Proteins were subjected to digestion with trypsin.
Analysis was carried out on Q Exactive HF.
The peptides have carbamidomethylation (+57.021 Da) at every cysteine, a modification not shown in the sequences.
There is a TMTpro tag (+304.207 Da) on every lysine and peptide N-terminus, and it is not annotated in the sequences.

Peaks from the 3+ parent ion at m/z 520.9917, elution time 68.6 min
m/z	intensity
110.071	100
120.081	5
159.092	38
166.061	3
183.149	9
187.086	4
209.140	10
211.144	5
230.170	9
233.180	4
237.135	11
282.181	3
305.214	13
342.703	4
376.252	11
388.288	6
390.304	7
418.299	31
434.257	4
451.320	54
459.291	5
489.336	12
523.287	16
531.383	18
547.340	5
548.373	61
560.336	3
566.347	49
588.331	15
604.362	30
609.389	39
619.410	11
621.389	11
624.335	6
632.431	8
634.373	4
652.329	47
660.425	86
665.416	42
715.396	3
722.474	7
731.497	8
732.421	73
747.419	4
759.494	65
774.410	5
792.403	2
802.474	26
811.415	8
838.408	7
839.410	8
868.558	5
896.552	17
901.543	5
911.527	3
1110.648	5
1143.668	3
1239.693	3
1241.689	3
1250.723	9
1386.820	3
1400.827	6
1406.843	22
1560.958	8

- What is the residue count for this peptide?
  9 residues.

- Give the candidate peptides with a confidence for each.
  1. LADQPLAPK, 95%

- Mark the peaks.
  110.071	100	n/a
120.081	5	n/a
159.092	38	n/a
166.061	3	n/a
183.149	9	n/a
187.086	4	n/a
209.140	10	n/a
211.144	5	n/a
230.170	9	n/a
233.180	4	n/a
237.135	11	n/a
282.181	3	int PLA
305.214	13	cleaved tag
342.703	4	n/a
376.252	11	n/a
388.288	6	n/a
390.304	7	a1
418.299	31	b1
434.257	4	n/a
451.320	54	y1
459.291	5	n/a
489.336	12	b2
523.287	16	n/a
531.383	18	n/a
547.340	5	n/a
548.373	61	y2
560.336	3	n/a
566.347	49	n/a
588.331	15	n/a
604.362	30	b3
609.389	39	n/a
619.410	11	y3
621.389	11	n/a
624.335	6	n/a
632.431	8	n/a
634.373	4	n/a
652.329	47	n/a
660.425	86	n/a
665.416	42	n/a
715.396	3	b4-NH3
722.474	7	n/a
731.497	8	n/a
732.421	73	b4
747.419	4	n/a
759.494	65	n/a
774.410	5	n/a
792.403	2	n/a
802.474	26	n/a
811.415	8	n/a
838.408	7	n/a
839.410	8	n/a
868.558	5	n/a
896.552	17	n/a
901.543	5	n/a
911.527	3	n/a
1110.648	5	b8
1143.668	3	y8
1239.693	3	n/a
1241.689	3	n/a
1250.723	9	n/a
1386.820	3	n/a
1400.827	6	n/a
1406.843	22	n/a
1560.958	8	parent
Further peaks fit a co-eluting peptide: ILEVHVDK, charge 3, m/z 520.99; its peaks: b2 531.38, y2 566.35, b3 660.43, y3 665.42, b4 759.49, y4 802.47, b5 896.55, y5 901.54